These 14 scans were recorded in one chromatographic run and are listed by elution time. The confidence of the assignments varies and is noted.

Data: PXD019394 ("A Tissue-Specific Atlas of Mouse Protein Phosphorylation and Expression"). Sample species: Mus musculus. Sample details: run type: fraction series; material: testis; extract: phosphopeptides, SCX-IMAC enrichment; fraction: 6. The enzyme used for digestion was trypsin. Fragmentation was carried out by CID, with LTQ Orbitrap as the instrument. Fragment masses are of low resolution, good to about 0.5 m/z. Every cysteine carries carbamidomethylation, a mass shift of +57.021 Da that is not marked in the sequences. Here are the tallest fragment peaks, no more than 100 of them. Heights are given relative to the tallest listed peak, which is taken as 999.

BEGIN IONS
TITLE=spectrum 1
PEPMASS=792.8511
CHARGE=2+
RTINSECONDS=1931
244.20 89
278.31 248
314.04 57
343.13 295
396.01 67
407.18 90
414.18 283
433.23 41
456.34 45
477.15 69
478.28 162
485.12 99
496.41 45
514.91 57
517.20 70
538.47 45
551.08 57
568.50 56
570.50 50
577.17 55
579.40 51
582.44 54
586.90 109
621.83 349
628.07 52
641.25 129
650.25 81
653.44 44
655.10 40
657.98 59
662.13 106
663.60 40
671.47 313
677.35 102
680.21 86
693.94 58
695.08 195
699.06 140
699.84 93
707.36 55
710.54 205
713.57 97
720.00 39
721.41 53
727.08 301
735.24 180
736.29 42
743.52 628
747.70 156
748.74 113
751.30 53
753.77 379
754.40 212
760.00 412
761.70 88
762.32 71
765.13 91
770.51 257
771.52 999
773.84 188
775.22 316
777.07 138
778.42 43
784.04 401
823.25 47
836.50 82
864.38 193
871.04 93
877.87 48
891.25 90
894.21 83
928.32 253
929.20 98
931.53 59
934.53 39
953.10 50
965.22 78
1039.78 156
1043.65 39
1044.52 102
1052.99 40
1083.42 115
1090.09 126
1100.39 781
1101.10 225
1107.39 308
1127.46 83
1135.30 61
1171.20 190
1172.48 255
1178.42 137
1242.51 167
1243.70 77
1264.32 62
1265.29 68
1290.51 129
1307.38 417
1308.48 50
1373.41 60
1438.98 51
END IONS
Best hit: (+43.01)-AEVAAGDHPTDAEMK
Assignment confidence: 90%
Alternatives: none found
Modifications: carbamylation on the N-terminus
Molecular formula: C64H101N19O26S
Mass error: -0.6 ppm
Matched intensity: 31%
Organism: Mus musculus
Precursor neutral mass: 1583.688 Da
Ions assigned: y3 407.18; y4 478.28; y8 928.32; y10 1100.39; y12 1242.51; y12^2+ 621.83; y13^2+ 671.47; b3 343.13; b4 414.18; b5 485.12; b9 891.25; b11 1107.39; b12 1178.42; b13 1307.38; y10-17 1083.42; p-18^2+ 784.04; y8 13C 929.20; y12 13C 1243.70; b13 13C 1308.48

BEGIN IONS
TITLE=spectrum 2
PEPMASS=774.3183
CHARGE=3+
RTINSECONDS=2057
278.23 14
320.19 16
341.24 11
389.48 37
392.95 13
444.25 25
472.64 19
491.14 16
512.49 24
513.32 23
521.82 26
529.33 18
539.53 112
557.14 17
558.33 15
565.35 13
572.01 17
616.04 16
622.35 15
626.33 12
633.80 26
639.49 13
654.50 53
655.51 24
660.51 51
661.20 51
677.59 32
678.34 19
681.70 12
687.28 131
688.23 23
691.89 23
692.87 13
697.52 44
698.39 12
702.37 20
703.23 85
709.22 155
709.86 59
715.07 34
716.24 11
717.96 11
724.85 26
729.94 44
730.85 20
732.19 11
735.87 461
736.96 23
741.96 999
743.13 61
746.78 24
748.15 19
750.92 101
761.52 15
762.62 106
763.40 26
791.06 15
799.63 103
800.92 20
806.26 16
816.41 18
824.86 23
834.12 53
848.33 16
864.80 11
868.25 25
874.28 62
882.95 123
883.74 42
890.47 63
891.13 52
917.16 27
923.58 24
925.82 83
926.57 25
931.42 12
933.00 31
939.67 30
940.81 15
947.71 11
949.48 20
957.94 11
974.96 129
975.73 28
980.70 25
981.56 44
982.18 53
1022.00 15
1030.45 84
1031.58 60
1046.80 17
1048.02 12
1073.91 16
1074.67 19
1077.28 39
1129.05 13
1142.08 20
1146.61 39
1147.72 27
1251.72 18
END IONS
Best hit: MLQAIS(+79.97)PKQS(+79.97)PSSS(+79.97)PTHER
Assignment confidence: 80%
Alternatives: MLQAIS(+79.97)PKQS(+79.97)PSSSPT(+79.97)HER 10%
Localization is not certain.
Organism: Mus musculus
Precursor neutral mass: 2319.933 Da
Ions assigned under the best match: y12^2+ 750.92; y13^2+ 799.63; y14^2+ 882.95; y16^2+ 974.96; b4 444.25; b8 949.48; y16-98^2+ 925.82; b13-98^2+ 709.22; b9^2+ or y9^2+ 539.53; p-98^3+ 741.96

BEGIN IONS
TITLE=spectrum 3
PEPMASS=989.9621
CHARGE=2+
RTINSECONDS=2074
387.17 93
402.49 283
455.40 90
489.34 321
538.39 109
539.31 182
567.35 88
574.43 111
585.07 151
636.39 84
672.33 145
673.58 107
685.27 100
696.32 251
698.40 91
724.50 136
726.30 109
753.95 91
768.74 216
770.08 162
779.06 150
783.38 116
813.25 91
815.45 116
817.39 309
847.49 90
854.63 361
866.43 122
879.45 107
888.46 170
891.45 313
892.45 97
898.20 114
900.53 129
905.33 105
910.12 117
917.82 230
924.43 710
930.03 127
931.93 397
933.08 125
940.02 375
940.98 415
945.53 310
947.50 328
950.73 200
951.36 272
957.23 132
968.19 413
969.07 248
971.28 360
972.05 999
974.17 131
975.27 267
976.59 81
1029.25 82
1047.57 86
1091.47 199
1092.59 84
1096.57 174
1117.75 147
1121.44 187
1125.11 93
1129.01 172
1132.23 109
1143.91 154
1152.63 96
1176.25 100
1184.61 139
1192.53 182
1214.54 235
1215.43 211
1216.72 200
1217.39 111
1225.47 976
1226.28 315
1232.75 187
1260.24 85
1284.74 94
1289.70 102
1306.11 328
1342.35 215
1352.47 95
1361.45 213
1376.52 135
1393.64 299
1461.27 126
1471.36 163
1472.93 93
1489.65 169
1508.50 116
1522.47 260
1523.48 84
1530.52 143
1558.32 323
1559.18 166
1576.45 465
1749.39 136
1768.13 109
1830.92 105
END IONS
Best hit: DALGVESNTVSCQQSPASK picked at isotope +1
Assignment confidence: 99%
Alternatives: none found
Modifications: only the fixed ones
Molecular formula: C79H132N24O33S
Matched intensity: 16%
Organism: Mus musculus
Precursor neutral mass: 1977.910 Da (M+1 peak)
Ions assigned: y5 489.34; y8 905.33; y10 1091.47; y11 1192.53; y13 1393.64; y14 1522.47; y18^2+ 931.93; b6 585.07; b7 672.33; b13 1361.45; b14 1489.65; b15 1576.45; y13-17 1376.52; y10 13C 1092.59; y14 13C 1523.48

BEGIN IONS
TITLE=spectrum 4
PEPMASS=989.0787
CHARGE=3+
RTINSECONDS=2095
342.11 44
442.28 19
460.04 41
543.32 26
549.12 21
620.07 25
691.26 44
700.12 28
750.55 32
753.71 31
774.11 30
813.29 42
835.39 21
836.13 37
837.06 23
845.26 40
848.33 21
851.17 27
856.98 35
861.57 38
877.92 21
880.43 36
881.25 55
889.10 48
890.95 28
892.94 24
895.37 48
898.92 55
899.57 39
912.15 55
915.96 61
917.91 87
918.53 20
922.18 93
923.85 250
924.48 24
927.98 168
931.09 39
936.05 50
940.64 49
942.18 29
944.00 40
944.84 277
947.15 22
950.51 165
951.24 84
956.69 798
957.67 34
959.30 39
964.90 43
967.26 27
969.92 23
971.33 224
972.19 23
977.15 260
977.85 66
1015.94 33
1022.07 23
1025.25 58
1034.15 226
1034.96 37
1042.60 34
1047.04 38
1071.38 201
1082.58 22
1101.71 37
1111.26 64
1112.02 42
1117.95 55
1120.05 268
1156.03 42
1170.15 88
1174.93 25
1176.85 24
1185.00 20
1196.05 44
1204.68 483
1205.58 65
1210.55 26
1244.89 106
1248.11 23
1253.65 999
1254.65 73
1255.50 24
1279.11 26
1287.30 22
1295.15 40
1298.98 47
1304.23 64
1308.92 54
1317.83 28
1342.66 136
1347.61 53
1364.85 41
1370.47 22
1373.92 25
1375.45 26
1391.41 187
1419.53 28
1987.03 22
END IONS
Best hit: no reliable match
Precursor neutral mass: 2964.214 Da

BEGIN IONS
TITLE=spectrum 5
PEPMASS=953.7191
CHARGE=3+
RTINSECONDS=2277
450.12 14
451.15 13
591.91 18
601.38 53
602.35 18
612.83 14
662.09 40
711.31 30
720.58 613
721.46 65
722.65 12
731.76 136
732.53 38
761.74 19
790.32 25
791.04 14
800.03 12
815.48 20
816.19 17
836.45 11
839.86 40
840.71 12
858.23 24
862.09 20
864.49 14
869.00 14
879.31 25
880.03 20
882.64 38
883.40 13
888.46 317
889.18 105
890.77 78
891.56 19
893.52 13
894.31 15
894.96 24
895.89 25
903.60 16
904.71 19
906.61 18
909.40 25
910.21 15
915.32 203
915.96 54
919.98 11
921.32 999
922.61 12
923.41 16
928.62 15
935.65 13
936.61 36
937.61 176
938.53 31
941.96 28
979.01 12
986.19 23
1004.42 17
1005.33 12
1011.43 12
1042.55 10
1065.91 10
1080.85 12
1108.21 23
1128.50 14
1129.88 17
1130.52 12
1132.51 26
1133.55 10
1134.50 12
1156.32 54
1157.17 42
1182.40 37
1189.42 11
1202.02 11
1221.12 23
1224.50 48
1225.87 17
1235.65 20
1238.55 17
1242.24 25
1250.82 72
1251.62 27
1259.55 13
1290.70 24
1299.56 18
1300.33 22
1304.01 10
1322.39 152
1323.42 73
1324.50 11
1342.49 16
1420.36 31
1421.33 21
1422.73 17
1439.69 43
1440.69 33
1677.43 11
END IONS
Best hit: SRS(+79.97)HPCT(+79.97)PVGT(+79.97)PPLQNCEPIESR
Assignment confidence: 70%
Alternatives: S(+79.97)RSHPCT(+79.97)PVGT(+79.97)PPLQNCEPIESR 25%
Localization is not certain.
Organism: Mus musculus
Precursor neutral mass: 2858.135 Da
Ions assigned under the best match: y5 601.38; y9 1132.51; y12 1439.69; y12^2+ 720.58; y15^2+ 889.18; y16^2+ 937.61; b7 986.19; b9 1182.40; b11 1420.36; y14-98^2+ 790.32; b11-98 1322.39; b11-98^2+ 662.09; b14-98^2+ 815.48; b15-98^2+ 879.31; b16-98^2+ 936.61; b21-98^2+ 1250.82; b21-18^2+ 1290.70; y16-98^2+ or b7-98 888.46; p-98^3+ 921.32; y5 13C 602.35; y9 13C 1133.55; b11-98 13C 1323.42; b11 13C 1421.33; y12 13C 1440.69

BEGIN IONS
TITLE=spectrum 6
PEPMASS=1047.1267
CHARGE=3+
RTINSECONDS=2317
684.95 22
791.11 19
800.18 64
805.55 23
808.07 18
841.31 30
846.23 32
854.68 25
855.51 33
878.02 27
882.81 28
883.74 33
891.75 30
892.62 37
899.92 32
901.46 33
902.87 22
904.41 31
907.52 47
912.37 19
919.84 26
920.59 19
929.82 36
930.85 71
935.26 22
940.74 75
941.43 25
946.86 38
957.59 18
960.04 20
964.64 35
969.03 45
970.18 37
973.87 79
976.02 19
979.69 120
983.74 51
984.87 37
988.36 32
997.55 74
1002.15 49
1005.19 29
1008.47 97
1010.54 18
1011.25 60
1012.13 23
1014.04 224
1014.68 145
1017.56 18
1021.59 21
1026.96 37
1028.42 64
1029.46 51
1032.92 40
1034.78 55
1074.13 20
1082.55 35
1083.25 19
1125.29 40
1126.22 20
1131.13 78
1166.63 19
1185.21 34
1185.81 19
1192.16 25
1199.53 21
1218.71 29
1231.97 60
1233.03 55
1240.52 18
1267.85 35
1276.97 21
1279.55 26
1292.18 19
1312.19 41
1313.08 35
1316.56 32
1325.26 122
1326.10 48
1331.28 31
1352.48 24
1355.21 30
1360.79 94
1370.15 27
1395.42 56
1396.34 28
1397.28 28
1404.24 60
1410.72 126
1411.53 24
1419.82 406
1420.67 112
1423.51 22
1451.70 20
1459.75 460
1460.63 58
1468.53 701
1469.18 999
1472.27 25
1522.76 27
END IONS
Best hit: VPTTVEDRVSDCT(+79.97)PAVEKPVSDADASEPS picked at isotope +1
Assignment confidence: 80%
Alternatives: VPTTVEDRVS(+79.97)DCTPAVEKPVSDADASEPS picked at isotope +1 10%
Localization is not certain.
Organism: Mus musculus
Precursor neutral mass: 3138.358 Da (M+1 peak)
Ions assigned under the best match: b9 997.55; b24^2+ 1325.26; b25^2+ 1360.79; b23-98^2+ 1218.71; b26-98^2+ 1355.21; b27-98^2+ 1419.82; b27-18^2+ 1459.75; b27^3+ or b9-18 979.69; b27^2+ or b28-98^2+ 1468.53

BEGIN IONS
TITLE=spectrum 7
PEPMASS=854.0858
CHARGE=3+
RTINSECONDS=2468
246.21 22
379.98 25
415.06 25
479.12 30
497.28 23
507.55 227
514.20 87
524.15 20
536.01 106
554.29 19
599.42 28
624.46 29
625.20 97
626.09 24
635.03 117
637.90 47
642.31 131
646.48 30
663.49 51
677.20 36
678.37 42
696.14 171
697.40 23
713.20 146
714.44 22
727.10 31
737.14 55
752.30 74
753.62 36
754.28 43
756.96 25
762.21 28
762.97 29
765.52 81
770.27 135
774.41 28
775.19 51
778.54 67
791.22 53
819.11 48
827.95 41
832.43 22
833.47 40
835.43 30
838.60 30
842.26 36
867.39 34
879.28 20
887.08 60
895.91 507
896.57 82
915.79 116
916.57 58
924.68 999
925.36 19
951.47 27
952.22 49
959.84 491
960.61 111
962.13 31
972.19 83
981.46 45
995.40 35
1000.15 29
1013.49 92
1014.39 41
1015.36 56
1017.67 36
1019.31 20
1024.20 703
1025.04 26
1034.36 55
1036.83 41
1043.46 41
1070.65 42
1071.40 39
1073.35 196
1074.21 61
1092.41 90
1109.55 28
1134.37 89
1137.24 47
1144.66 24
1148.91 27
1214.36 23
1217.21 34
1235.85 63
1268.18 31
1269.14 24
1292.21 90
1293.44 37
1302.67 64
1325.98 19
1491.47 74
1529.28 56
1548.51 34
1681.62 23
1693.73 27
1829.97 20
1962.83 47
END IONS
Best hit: GNDGAVGAAGPP(+15.99)GPTGPTGPP(+15.99)GFPGAVGAK
Assignment confidence: 70%
Alternatives: none found
Precursor neutral mass: 2559.236 Da
Ions assigned: y7 599.42; y11 1013.49; y11^2+ 507.55; y12 1070.65; y12^2+ 536.01; y14^2+ 635.03; y15^2+ 663.49; y19 1693.73; y20^2+ 895.91; y21^2+ 924.68; y22^2+ 959.84; y24^2+ 1024.20; y25^2+ 1073.35; b5 415.06; b6 514.20; b8 642.31; b9 713.20; b10 770.27; b11 867.39; b14 1134.37; b19^2+ 774.41; b23^2+ 981.46; b8-17 625.20; b9-17 696.14; b10-18 752.30; b13-18 1019.31; b19-18^2+ 765.52; b23-18^2+ 972.19; y21-18^2+ or y21-17^2+ 915.79; b8-17 13C 626.09; y11 13C 1014.39

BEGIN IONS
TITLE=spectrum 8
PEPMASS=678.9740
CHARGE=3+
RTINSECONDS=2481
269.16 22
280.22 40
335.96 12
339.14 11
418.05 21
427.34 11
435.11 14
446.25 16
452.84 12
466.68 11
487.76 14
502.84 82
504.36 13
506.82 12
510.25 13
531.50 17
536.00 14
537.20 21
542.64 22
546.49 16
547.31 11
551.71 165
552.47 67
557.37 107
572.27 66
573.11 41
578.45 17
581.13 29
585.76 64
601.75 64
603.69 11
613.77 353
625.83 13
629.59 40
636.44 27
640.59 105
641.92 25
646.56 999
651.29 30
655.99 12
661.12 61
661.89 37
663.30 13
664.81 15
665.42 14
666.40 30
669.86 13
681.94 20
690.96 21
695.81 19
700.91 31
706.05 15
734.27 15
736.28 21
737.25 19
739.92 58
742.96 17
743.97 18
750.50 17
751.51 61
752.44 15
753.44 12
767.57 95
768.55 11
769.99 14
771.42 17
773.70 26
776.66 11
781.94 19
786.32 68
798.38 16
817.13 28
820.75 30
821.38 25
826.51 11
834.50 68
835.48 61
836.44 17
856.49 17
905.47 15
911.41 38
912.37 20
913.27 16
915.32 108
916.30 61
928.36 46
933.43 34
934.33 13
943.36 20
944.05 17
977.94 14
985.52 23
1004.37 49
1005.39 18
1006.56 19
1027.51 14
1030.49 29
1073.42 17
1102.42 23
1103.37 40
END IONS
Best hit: KAS(+79.97)S(+79.97)TAKVPAS(+79.97)PLPGLDR
Assignment confidence: 70%
Alternatives: KAS(+79.97)ST(+79.97)AKVPAS(+79.97)PLPGLDR 10%
Localization is not certain.
Precursor neutral mass: 2033.900 Da
Ions assigned under the best match: y5 557.37; y7 767.57; y13^2+ 700.91; y14^2+ 751.51; b7 834.50; b8 933.43; b9 1030.49; b15^2+ 817.13; b5-98 537.20; b8-18 915.32; b11-98^2+ 585.76; b13-98^2+ 690.96; b10^2+ or y10^2+ 551.71; p-98^3+ 646.56; y7 13C 768.55; b8-18 13C 916.30; b8 13C 934.33

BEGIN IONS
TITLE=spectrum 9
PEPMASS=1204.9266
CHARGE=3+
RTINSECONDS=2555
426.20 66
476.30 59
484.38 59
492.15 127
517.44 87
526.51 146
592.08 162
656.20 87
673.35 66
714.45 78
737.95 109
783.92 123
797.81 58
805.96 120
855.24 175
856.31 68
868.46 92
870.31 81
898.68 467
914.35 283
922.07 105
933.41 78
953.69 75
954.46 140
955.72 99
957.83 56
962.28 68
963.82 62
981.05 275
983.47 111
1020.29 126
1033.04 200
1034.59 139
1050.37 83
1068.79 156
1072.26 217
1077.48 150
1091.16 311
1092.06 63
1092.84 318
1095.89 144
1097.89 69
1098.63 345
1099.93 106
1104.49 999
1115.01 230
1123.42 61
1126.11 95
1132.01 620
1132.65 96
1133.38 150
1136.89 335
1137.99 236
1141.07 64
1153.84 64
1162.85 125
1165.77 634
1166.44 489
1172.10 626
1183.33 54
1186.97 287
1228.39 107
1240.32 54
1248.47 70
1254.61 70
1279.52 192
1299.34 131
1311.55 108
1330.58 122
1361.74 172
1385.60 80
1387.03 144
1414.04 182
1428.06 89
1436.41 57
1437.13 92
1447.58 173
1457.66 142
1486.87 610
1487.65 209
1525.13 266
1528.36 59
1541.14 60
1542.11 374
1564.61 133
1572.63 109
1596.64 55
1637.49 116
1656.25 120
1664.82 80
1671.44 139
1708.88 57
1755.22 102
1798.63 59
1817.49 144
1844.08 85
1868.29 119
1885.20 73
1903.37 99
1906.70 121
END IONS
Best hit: LSTPLQTNCTASESVVQS(+79.97)PSVATTASPATKEQIK picked at isotope +1
Assignment confidence: 40%
Alternatives: LSTPLQTNCTASESVVQSPSVATTAS(+79.97)PATKEQIK picked at isotope +1 25%; LSTPLQTNCTASESVVQSPS(+79.97)VATTASPATKEQIK picked at isotope +1 15%
Localization is not certain.
Precursor neutral mass: 3611.758 Da (M+1 peak)
Ions assigned under the best match: y8 914.35; y10 1072.26; y13^2+ 673.35; y17^2+ 898.68; y18^2+ 962.28; y24^2+ 1248.47; y25^2+ 1299.34; y27^2+ 1436.41; y27^3+ 957.83; y28^2+ 1486.87; y31^2+ 1656.25; b8 855.24; y27-98^2+ 1387.03; b15-17 1572.63; b17-18 1798.63; b18-18^2+ or y9-18 983.47; p-98^3+ 1172.10; b8 13C 856.31

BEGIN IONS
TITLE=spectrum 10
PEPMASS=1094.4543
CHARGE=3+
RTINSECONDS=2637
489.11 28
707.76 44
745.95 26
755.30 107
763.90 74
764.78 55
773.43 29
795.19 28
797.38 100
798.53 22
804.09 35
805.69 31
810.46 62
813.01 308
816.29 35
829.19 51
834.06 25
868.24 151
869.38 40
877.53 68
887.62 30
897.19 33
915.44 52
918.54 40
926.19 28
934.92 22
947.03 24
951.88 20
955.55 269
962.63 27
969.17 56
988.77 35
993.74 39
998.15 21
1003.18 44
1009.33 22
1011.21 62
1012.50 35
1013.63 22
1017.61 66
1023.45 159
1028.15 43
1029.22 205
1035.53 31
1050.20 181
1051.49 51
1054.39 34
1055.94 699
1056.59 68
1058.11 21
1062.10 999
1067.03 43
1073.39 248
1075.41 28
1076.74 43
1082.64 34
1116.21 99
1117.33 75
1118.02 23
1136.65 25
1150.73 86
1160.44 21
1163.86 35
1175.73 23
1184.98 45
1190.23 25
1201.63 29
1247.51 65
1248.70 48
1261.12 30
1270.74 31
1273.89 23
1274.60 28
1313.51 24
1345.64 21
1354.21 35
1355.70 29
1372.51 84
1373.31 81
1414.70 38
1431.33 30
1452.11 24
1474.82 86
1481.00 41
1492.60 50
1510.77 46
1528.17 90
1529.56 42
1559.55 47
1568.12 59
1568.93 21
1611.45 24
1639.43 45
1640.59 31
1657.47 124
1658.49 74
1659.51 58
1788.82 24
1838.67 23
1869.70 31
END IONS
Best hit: SLGYHS(+79.97)GAGYSPDGVEPIS(+79.97)PVSS(+79.97)PSLTHDK
Assignment confidence: 40%
Alternatives: S(+79.97)LGYHSGAGYSPDGVEPIS(+79.97)PVSS(+79.97)PSLTHDK 25%; SLGYHSGAGYS(+79.97)PDGVEPIS(+79.97)PVSS(+79.97)PSLTHDK 10%; SLGYHS(+79.97)GAGYSPDGVEPIS(+79.97)PVS(+79.97)SPSLTHDK 5%
Localization is not certain.
Organism: Mus musculus
Precursor neutral mass: 3280.341 Da
Ions assigned under the best match: y7 797.38; y9 1051.49; y11 1247.51; y14^2+ 813.01; y17^2+ 955.55; b10 1073.39; b11 1160.44; b13 1372.51; b16 1657.47; b21^2+ 1116.21; b29^2+ 1568.12; y14-98^2+ 763.90; y15-18^2+ 868.24; y19-98^2+ 1012.50; y20-98^2+ 1055.94; y23-98^2+ 1201.63; y25-98^2+ 1313.51; b8-98 755.30; b13-98 1274.60; b20-98^2+ 1017.61; b21-98^2+ 1067.03; p-98^3+ 1062.10; y7 13C 798.53; y11 13C 1248.70; b16 13C 1658.49

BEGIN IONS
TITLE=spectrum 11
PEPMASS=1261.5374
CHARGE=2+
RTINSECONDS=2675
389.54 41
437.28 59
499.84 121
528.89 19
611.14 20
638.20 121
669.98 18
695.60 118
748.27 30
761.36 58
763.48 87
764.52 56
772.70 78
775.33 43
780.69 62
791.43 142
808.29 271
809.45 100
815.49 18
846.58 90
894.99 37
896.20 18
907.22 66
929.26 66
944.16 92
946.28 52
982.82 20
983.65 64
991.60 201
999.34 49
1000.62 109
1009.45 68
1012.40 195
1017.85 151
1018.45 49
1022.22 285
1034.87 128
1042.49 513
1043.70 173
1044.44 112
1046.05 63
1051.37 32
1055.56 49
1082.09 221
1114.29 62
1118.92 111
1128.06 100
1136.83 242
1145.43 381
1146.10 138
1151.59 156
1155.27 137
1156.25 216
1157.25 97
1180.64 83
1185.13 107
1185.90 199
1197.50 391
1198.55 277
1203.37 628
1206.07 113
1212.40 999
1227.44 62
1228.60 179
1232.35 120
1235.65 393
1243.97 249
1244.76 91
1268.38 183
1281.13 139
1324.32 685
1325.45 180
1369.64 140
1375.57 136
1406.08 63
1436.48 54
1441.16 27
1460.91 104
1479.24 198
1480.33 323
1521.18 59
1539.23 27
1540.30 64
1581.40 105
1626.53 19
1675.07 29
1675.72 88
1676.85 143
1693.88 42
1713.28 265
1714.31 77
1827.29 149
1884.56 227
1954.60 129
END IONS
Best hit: HTLNTAGISSSQAPN(+0.98)PVDDES(+79.97)WD
Assignment confidence: 50%
Alternatives: HTLNTAGISSSQAPNPVDDES(+79.97)WD picked at isotope +1 40%
A deamidated peptide is hard to tell from a heavier isotope of the unmodified one.
Organism: Mus musculus
Precursor neutral mass: 2521.060 Da
Ions assigned under the best match: y8 1042.49; y13 1540.30; y17 1884.56; b6 638.20; b8 808.29; b12 1197.50; b13 1268.38; b15 1480.33; b17 1676.85; b20^2+ 1018.45; y6-98 748.27; y8-98 944.16; y10-98 1156.25; y11-98 1227.44; y12-17 1436.48; b8-17 791.43; b11-18 1051.37; b22-98^2+ 1146.10; p-98^2+ 1212.40; b8 13C 809.45; b12 13C 1198.55

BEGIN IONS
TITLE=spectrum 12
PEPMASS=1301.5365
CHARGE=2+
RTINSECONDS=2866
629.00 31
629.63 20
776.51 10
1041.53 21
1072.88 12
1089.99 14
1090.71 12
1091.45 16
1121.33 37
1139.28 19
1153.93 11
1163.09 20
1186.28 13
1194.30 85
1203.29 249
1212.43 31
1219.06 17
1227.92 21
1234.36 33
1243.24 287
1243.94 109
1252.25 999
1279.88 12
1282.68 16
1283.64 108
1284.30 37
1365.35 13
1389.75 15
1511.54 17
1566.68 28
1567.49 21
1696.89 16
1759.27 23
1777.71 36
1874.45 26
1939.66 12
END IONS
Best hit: RQQFS(+79.97)PLS(+79.97)DYEGQEEELNGSK picked at isotope +1
Assignment confidence: 60%
Alternatives: RQQFS(+79.97)PLSDY(+79.97)EGQEEELNGSK picked at isotope +1 25%
Localization is not certain.
Organism: Mus musculus
Precursor neutral mass: 2601.058 Da (M+1 peak)
Ions assigned under the best match: y15 1777.71; y16 1874.45; b20^2+ 1227.92; y14-98 1566.68; b9-98 1121.33; b10-98 1284.30; p-98^2+ 1252.25; y14-98 13C 1567.49

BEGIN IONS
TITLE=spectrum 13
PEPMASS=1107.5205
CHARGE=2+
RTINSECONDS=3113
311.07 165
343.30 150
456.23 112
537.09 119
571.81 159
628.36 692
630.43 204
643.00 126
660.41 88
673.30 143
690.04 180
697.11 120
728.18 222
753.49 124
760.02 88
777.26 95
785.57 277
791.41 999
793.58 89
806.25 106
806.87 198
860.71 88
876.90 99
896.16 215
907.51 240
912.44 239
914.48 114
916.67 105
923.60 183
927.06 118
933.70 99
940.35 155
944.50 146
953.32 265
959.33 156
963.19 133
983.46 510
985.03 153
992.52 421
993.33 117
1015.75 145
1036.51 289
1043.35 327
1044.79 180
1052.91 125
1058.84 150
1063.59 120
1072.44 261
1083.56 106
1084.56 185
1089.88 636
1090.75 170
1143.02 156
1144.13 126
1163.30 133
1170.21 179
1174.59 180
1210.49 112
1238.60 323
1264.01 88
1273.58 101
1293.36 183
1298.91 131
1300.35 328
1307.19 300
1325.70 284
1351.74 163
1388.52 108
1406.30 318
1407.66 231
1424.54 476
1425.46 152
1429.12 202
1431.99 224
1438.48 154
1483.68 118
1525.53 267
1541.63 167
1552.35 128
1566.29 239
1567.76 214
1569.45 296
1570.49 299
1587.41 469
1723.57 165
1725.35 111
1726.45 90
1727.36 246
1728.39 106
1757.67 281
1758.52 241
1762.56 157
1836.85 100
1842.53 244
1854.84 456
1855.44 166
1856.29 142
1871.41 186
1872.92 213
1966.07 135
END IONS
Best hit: MVQQ(+0.98)CCTYVEEITDLPVK
Assignment confidence: 45%
Alternatives: MVQQCCTYVEEITDLPVK picked at isotope +1 25%; MVQ(+0.98)QCCTYVEEITDLPVK 20%
Organism: Mus musculus
Precursor neutral mass: 2213.026 Da
Ions assigned under the best match: y3 343.30; y4 456.23; y7 785.57; y8 914.48; y9 1043.35; y10^2+ 571.81; y12 1406.30; y16^2+ 992.52; b8 1072.44; b10 1300.35; y16-18^2+ 983.46; b12-17 1525.53

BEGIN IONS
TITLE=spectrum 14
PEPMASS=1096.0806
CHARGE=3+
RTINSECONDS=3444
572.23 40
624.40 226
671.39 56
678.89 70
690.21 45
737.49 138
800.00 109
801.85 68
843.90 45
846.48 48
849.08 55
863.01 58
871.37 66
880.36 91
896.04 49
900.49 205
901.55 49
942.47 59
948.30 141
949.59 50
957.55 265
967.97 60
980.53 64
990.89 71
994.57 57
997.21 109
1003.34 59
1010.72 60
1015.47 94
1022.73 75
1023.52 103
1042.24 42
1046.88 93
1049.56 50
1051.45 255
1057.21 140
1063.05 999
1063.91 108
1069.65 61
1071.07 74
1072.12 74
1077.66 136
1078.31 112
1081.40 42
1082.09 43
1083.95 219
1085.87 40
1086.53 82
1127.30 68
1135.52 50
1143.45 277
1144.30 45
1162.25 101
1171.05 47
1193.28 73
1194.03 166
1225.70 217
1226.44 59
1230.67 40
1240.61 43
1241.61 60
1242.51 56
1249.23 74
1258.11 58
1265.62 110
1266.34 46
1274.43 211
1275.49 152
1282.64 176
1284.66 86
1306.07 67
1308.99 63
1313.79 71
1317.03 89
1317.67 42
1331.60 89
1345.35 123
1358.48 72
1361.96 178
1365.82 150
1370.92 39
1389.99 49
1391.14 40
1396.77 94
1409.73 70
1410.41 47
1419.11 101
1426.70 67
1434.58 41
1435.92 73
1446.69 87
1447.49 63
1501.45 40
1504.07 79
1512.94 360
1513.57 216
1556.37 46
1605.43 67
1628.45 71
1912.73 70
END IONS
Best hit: MEGMDDDAEDRMS(+79.97)YLTAMGADYLSCDSR picked at isotope +1
Assignment confidence: 90%
Alternatives: MEGMDDDAEDRMSYLT(+79.97)AMGADYLSCDSR picked at isotope +1 10%
Localization is not certain.
Modifications: phosphorylation on S13
Molecular formula: C127H198N35O55PS5
Matched intensity: 35%
Organism: Mus musculus
Precursor neutral mass: 3285.220 Da (M+1 peak)
Ions assigned under the best match: y5 624.40; y6 737.49; y7 900.49; y8 1015.47; y9 1086.53; y10 1143.45; y11 1274.43; y13 1446.69; y23^2+ 1361.96; y24^2+ 1419.11; b9 994.57; b11 1265.62; b12 1396.77; b18^2+ 1072.12; b23^2+ 1331.60; b27^2+ 1556.37; y20-98^2+ 1162.25; b15-98^2+ 871.37; b17-98^2+ 957.55; b19-98^2+ 1051.45; b23-98^2+ 1282.64; b26^2+ or y26^2+ 1512.94; y7 13C 901.55; y10 13C 1144.30; y11 13C 1275.49